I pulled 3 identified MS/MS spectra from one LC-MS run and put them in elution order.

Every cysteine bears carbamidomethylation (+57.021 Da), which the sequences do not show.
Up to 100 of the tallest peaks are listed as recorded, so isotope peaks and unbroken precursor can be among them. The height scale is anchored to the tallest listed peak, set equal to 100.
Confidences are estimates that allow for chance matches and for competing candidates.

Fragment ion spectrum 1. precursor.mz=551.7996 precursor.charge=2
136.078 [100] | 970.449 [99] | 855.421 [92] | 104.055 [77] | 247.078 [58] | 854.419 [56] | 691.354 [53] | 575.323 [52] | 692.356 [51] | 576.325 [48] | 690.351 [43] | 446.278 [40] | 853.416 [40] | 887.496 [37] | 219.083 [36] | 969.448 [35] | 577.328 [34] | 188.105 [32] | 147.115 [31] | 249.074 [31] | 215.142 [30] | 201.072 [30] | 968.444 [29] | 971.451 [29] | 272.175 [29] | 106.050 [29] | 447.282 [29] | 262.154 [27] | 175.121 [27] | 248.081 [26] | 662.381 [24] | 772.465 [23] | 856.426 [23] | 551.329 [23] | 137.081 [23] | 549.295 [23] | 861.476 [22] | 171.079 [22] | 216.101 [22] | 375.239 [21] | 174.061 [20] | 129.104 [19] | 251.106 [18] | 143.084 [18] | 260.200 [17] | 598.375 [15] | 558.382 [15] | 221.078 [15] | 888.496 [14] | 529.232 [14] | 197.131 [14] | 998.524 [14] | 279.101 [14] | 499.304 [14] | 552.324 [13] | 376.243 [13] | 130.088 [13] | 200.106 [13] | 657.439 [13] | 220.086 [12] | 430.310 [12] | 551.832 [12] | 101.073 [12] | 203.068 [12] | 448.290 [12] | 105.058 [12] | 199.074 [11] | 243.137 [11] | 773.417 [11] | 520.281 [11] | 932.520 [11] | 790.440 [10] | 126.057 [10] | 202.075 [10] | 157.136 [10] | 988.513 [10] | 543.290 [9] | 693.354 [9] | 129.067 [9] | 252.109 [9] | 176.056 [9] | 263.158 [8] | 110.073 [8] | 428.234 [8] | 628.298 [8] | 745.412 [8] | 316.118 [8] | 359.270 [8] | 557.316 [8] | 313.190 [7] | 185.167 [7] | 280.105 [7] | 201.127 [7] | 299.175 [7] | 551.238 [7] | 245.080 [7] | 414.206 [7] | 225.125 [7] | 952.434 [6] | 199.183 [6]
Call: NTDDVQAVIK (high)
Error: +16.4 ppm
Matched intensity: 12%
Ion assignments:
- Q immonium, 101.073
- y1-H2O, 129.104
- y1-NH3, 130.088
- y1, 147.115
- a2, 188.105
- b2-NH3, 199.074
- b2, 216.101
- y2, 260.200
- y3, 359.270
- y4, 430.310
- prec-NH3++, 543.290
- y6, 657.439
- y7, 772.465
- y8, 887.496
- y8 M+1, 888.496
Likely co-fragmented peptide: MDYDEAISR (2+, m/z 550.25): y1 175.121, b2 247.078, y2 262.154, y3 375.239, y4 446.278, y5 575.323, y6 690.351, y7 853.416, y8 968.444

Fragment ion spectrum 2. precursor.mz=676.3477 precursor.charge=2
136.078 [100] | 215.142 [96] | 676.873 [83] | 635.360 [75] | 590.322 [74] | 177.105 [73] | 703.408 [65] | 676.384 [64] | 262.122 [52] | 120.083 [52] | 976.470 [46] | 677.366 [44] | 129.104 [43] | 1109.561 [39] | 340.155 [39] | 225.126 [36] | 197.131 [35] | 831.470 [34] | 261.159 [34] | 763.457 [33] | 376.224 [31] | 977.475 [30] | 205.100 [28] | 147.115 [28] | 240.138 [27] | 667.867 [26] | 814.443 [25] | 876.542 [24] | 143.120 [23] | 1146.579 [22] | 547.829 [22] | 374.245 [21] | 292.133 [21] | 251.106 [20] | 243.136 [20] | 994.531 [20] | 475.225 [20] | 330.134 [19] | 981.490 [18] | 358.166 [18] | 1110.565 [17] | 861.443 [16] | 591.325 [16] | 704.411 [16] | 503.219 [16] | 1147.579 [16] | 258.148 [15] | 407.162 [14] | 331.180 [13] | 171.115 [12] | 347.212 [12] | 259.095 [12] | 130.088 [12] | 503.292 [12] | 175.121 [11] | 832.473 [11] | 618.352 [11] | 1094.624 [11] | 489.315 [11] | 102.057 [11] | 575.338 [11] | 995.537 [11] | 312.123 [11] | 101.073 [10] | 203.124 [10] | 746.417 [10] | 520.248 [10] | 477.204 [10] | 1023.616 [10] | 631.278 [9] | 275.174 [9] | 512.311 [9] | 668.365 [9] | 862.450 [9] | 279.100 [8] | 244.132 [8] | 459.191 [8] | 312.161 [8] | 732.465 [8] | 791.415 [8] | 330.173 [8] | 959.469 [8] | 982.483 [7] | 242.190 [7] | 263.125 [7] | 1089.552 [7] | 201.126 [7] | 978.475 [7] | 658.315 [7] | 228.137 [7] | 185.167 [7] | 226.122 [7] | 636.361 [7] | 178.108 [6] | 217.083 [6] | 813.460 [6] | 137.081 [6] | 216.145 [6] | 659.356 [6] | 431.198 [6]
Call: ELDYQISELNK (very high)
Error: +10.5 ppm
Matched intensity: 41%
Ion assignments:
- Q immonium, 101.073
- a1, 102.057
- y1-H2O, 129.104
- y1-NH3, 130.088
- Y immonium, 136.078
- Y immonium M+1, 137.081
- y1, 147.115
- a2, 215.142
- a2 M+1, 216.145
- b2-H2O, 225.126
- b2, 243.136
- y2-NH3, 244.132
- y2, 261.159
- a3, 330.173
- b3-H2O, 340.155
- b3, 358.166
- y3, 374.245
- int DYQ, 407.162
- b4-H2O, 503.219
- y4, 503.292
- int LDYQ, 520.248
- y5, 590.322
- y5 M+1, 591.325
- b5-H2O, 631.278
- y6, 703.408
- y6 M+1, 704.411
- y7-H2O, 813.460
- y7-NH3, 814.443
- y7, 831.470
- y7 M+1, 832.473
- y8, 994.531
- y8 M+1, 995.537
- y9, 1109.561
- y9 M+1, 1110.565

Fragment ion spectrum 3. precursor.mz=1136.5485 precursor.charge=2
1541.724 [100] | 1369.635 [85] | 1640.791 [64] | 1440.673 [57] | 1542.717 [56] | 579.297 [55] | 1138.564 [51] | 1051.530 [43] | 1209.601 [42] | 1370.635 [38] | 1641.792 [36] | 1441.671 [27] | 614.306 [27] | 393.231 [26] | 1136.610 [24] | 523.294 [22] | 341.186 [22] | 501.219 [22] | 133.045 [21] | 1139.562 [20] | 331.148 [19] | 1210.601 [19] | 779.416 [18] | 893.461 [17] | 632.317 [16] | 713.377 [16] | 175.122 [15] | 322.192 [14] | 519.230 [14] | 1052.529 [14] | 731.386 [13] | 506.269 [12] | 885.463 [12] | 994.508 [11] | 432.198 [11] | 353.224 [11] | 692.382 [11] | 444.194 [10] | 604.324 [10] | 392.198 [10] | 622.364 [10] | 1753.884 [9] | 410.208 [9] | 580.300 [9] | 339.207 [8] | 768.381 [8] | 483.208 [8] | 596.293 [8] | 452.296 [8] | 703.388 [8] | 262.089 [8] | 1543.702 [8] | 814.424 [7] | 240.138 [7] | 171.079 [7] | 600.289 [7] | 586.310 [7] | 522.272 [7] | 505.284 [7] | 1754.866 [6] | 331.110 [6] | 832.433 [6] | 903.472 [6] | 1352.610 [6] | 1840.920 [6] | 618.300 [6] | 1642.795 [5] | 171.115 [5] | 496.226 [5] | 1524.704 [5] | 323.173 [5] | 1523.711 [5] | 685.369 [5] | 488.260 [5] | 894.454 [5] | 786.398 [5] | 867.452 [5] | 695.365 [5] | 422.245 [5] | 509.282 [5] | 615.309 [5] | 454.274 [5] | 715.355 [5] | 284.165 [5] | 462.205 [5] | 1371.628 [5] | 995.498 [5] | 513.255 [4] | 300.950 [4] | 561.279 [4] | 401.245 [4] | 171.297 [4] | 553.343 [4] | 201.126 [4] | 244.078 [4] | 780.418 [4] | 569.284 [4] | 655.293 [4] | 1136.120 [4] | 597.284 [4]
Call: GLCTSIVTACASGTNSIGEAFR (high)
Error: +8.8 ppm
Matched intensity: 77%
Ion assignments:
- C(cam) immonium, 133.045
- b2, 171.115
- y1, 175.122
- int SI, 201.126
- int CT-H2O, 244.078
- int CT, 262.089
- y2, 322.192
- b3, 331.148
- y3, 393.231
- int TSIV, 401.245
- b4, 432.198
- int LCTS, 462.205
- b5-H2O, 501.219
- b5, 519.230
- y4, 522.272
- y5, 579.297
- y5 M+1, 580.300
- a6, 604.324
- b6-H2O, 614.306
- b6-H2O M+1, 615.309
- b6, 632.317
- y6, 692.382
- a7, 703.388
- b7-H2O, 713.377
- b7, 731.386
- y7, 779.416
- y7 M+1, 780.418
- b8-H2O, 814.424
- b8, 832.433
- b9-H2O, 885.463
- y8, 893.461
- b9, 903.472
- y9, 994.508
- y10, 1051.530
- y10 M+1, 1052.529
- y11, 1138.564
- y11 M+1, 1139.562
- y12, 1209.601
- y12 M+1, 1210.601
- y13-NH3, 1352.610
- y13, 1369.635
- y13 M+1, 1370.635
- y13 M+2, 1371.628
- y14, 1440.673
- y14 M+1, 1441.671
- y15-H2O, 1523.711
- y15-H2O M+1, 1524.704
- y15, 1541.724
- y15 M+1, 1542.717
- y16, 1640.791
- y16 M+1, 1641.792
- y16 M+2, 1642.795
- y17, 1753.884
- y18, 1840.920

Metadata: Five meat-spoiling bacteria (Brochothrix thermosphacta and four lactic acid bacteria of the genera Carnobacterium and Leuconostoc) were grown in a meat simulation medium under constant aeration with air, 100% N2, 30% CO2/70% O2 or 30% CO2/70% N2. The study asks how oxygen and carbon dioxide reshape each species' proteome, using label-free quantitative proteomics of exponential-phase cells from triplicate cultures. Sample details: material: bacterial cells; medium: meat simulation medium; time: exponential growth phase. The protease used was trypsin. Acquired on Q Exactive HF-X with HCD.